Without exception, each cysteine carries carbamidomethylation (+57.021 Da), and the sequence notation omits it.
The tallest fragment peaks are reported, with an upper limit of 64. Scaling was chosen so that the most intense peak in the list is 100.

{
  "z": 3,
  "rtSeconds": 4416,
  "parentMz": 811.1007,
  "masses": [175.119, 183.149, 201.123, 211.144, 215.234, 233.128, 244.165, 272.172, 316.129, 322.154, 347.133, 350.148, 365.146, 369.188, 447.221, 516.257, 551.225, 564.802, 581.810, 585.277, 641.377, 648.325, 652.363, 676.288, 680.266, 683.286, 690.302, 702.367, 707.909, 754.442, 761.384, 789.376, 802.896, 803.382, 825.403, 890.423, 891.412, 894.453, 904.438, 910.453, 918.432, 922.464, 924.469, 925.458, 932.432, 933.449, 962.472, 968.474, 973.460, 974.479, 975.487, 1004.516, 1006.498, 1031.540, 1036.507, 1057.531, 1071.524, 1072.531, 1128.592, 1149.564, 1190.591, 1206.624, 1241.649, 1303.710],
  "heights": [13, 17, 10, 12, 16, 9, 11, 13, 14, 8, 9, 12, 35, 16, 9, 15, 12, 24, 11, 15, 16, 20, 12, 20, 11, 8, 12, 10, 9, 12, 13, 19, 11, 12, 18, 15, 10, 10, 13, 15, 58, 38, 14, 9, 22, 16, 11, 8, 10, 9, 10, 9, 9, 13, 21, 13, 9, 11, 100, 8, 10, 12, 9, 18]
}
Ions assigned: 175.12 is y1, 702.37 is y6, 1031.54 is y9, 1128.59 is y10, 564.80 is y10++, 1303.71 is b11, 652.36 is b11++
Potential peptides:
1. KTDAKPSLYWLPLSEEEVGLR	probable, 90%
Mods: none | Molecular formula: C111H175N27O34 | Precursor mass error: +0.3 ppm | Intensity explained: 19% | Bonds covered: 4 of 20 | Source protein: SAP domain-containing protein (Esi_0003_0021, D7FVT9) | Location: 574-594 | Protein's organism: Ectocarpus siliculosus

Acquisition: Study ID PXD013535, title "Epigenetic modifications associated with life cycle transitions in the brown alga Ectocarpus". The biological material was derived from Ectocarpus siliculosus. Recorded for this sample: strain: Ec32; material: histones from isolated nuclei; extract: acid-extracted histones, SDS-PAGE gel band, protease digest. Protein digestion was performed with trypsin. How were the spectra acquired? On Q Exactive HF-X, using HCD.